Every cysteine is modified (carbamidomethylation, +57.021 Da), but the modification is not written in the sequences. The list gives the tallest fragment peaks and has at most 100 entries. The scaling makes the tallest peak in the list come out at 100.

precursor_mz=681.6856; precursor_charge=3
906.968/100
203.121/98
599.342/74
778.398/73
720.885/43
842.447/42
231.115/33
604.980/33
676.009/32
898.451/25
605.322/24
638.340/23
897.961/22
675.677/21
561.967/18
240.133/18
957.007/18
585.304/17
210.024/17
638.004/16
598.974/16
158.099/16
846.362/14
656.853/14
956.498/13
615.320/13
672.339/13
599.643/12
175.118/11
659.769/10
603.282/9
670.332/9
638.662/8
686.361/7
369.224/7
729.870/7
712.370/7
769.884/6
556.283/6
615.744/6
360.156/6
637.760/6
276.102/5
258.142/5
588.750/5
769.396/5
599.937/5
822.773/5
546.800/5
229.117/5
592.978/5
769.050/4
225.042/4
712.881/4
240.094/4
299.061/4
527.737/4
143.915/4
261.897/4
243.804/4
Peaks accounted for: 175.12 y(1)+, 585.30 y(5)+, 686.36 y(6)+, 599.34 y(11)++, 656.85 y(12)++, 720.89 y(13)++, 842.45 y(15)++, 561.97 y(15)+++, 906.97 y(16)++, 604.98 y(16)+++, 956.50 y(17)++, 638.00 y(17)+++, 231.12 b(2)+, 360.16 b(3)+, 603.28 b(5)+, 846.36 b(7)+, 729.87 b(13)++, 778.40 b(14)++, 712.37 y(13)-NH3++, 897.96 y(16)-H2O++, 898.45 y(16)-NH3++, 670.33 b(12)-H2O++, 769.40 b(14)-H2O++, 769.88 b(14)-NH3++, 203.12 a(2)+, 675.68 parent-H2O+++, 676.01 parent-NH3+++, 229.12 int VE, 240.13 int EK-H2O, 258.14 int EK, 638.34 y(17)+++ iso1, 957.01 y(17)++ iso1
Top candidate: MVEKDQDGGRKLTPQGQR
Probability: 0.99
Other possibilities: none found
Modifications: none; Monoisotopic mass: 2042.0327 Da; Matched intensity: 79%; Backbone bonds with an ion: 10 of 17; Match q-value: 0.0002; Measured neutral mass: 2042.035 Da

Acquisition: The study covers Homo sapiens and Mus musculus. Enzyme: trypsin. Spectra from Q Exactive.